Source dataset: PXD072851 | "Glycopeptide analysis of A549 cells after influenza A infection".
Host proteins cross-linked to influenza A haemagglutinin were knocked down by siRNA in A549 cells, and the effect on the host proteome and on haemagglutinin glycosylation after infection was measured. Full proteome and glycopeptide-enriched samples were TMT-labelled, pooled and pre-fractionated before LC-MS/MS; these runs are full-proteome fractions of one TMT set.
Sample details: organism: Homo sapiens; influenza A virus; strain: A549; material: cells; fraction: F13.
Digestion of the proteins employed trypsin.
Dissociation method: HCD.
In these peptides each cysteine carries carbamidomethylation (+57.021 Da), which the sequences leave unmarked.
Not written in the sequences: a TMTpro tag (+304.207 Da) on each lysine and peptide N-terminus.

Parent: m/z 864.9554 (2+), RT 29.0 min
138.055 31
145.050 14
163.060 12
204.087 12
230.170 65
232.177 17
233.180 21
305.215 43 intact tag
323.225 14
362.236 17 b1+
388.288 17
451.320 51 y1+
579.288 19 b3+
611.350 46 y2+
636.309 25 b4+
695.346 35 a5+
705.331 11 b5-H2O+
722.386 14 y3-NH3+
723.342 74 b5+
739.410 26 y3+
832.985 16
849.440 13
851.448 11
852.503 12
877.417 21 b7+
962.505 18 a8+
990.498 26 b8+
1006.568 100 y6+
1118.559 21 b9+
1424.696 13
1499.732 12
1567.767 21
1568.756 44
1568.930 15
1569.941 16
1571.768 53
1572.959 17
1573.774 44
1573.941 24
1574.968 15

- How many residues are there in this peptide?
  A total of 11 residues.

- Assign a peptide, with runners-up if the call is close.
  1) GGCGSPGLQCK (prob. 0.99)

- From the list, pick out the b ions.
  b1, b3, b4, b5, b7, b8 and b9.